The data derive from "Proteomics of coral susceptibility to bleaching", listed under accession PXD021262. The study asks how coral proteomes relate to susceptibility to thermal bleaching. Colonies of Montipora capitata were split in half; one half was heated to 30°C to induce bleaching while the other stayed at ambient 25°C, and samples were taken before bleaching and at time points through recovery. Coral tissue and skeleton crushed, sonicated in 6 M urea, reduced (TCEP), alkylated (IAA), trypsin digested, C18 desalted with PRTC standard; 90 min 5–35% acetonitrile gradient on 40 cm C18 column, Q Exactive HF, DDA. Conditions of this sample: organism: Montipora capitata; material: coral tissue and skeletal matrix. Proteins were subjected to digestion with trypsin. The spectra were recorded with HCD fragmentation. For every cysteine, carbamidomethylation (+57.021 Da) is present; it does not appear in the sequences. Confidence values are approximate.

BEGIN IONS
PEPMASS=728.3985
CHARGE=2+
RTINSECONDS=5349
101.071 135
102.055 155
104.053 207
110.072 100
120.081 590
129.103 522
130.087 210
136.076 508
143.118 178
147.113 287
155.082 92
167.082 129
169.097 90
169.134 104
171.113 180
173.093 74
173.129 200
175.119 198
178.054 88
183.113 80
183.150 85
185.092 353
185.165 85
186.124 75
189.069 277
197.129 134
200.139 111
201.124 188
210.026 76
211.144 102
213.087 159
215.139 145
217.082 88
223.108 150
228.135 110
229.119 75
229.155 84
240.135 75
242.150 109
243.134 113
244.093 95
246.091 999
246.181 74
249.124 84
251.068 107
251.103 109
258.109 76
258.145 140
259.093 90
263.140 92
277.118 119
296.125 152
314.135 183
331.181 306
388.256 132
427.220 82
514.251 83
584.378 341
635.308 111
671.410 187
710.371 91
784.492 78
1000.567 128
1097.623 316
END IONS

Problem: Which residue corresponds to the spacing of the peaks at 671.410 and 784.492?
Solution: With a residue mass of 113.084, leucine or isoleucine (L/I) matches the gap of 113.082.

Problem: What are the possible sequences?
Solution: MGGLPSELSPVLQK (prob. 99%)

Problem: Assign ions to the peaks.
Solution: y(1) (147.11), y(3) (388.26), y(5) (584.38), y(6) (671.41), y(7) (784.49), y(9) (1000.57), y(10) (1097.62), b(2) (189.07), b(3) (246.09), y(1)-H2O (129.10), y(1)-NH3 (130.09), y(2)-NH3 (258.15), int. GGL (228.14), int. PSE-H2O (296.13), int. PSE (314.14), int. LPSE (427.22), int. PSELS (514.25), Q immonium (101.07), E immonium (102.06), M immonium (104.05)

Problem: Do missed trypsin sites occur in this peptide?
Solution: Zero.

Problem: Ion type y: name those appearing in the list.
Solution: y1, y3, y5, y6, y7, y9 and y10.

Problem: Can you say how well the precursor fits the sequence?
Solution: That is an error of +1.5 ppm, since the calculated m/z is 728.3974.